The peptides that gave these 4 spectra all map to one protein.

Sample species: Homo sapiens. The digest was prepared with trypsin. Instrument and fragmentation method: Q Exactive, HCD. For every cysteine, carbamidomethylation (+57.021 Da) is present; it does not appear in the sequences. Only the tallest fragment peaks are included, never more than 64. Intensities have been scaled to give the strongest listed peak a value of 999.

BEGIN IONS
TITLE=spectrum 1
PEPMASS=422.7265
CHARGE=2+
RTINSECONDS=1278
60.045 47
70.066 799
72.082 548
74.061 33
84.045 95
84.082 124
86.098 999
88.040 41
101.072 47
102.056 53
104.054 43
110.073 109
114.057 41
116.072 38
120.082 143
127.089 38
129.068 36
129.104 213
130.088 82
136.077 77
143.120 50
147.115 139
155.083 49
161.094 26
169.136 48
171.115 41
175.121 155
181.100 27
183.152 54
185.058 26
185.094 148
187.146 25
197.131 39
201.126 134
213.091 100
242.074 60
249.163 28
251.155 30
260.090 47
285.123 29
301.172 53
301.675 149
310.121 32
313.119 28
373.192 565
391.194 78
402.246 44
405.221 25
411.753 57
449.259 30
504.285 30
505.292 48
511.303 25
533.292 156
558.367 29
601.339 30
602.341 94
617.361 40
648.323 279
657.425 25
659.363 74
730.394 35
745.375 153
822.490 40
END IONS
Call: VPDMNIR, 95%
Fragment matches: y1 +R = 175.121 | y3 +NI = 402.246 | y4 +M = 533.292 | y5 +D = 648.323 | y6 +P = 745.375 | y6^2 = 373.192 | b2 +VP = 197.131 | a2 = 169.136 | int PD-CO = 185.094 | int PD = 213.091 | Imm-P = 70.066 | Imm-V = 72.082 | Imm-L/I = 86.098 | Imm-D = 88.040 | Imm-M = 104.054

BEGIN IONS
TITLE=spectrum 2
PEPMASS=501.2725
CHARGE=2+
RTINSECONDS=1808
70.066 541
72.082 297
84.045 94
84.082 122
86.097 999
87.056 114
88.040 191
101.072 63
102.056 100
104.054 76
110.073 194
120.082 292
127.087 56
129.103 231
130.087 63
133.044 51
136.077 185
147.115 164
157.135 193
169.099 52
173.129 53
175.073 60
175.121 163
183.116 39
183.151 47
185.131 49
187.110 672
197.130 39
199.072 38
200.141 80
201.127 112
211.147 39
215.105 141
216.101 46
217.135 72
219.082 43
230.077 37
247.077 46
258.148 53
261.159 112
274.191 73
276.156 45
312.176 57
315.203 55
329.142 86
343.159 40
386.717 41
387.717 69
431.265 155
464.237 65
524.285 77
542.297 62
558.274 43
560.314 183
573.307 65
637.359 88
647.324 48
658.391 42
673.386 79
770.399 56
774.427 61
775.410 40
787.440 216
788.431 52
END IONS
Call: DVNLEGLGGK, 99%
Fragment matches: y1 +K = 147.115 | y3 +GG = 261.159 | y5 +GL = 431.265 | y6 +E = 560.314 | y8 +NL = 787.440 | b2 +DV = 215.105 | y1-H2O = 129.103 | y1-NH3 = 130.087 | y6-H2O = 542.297 | a1 = 88.040 | a2 = 187.110 | Imm-V = 72.082 | Imm-E-H2O = 84.045 | Imm-K-NH3 = 84.082 | Imm-L/I = 86.097 | Imm-N = 87.056 | Imm-E = 102.056

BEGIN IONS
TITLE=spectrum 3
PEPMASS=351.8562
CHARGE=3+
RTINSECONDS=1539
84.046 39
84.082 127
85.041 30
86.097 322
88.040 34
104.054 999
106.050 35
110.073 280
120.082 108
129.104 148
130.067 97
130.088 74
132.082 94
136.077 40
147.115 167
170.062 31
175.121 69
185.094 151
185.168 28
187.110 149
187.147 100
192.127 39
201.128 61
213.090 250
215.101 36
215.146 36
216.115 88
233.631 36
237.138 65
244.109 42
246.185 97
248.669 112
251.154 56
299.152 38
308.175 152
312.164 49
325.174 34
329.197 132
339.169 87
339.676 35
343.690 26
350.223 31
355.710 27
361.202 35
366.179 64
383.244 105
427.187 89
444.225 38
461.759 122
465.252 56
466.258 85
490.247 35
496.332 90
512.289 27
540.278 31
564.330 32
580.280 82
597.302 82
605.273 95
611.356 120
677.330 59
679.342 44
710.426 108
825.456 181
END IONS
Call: MPDVDLHVK, 99%
Fragment matches: y1 +K = 147.115 | y2 +V = 246.185 | y3 +H = 383.244 | y3^2 = 192.127 | y4 +L = 496.332 | y4^2 = 248.669 | y5 +D = 611.356 | y6 +V = 710.426 | y7 +D = 825.456 | y8^2 +P = 461.759 | y8^3 = 308.175 | y1-H2O = 129.104 | y1-NH3 = 130.088 | int PD-CO = 185.094 | int PD = 213.090 | int HV = 237.138 | int LH = 251.154 | int LHV = 350.223 | int DLH = 366.179 | int PDVD = 427.187 | int VDLH = 465.252 | int PDVDLH = 677.330 | Imm-K-NH3 = 84.082 | Imm-L/I = 86.097 | Imm-D = 88.040 | Imm-M = 104.054 | Imm-H = 110.073

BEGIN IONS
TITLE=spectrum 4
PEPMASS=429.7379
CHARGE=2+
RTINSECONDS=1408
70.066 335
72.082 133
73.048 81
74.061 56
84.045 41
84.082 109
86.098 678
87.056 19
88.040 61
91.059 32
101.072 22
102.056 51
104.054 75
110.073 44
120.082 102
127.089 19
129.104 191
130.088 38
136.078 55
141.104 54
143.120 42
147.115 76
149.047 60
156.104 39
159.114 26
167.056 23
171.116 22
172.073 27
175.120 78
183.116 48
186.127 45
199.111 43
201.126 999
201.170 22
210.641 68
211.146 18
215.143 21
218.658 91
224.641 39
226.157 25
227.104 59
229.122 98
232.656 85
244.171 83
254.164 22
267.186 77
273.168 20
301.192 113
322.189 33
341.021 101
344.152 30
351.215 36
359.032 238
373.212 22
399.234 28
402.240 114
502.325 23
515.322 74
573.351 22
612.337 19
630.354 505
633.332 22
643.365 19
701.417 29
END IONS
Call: DIDITGPK, 98%
Fragment matches: y1 +K = 147.115 | y2 +P = 244.171 | y3 +G = 301.192 | y4 +T = 402.240 | y5 +I = 515.322 | y6 +D = 630.354 | b2 +DI = 229.122 | b3 +D = 344.152 | y1-H2O = 129.104 | y1-NH3 = 130.088 | y2-H2O = 226.157 | y6-H2O = 612.337 | a1 = 88.040 | a2 = 201.126 | int IT = 215.143 | Imm-P = 70.066 | Imm-T = 74.061 | Imm-K-NH3 = 84.082 | Imm-L/I = 86.098

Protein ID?
Neuroblast differentiation-associated protein AHNAK (AHNAK, Q09666).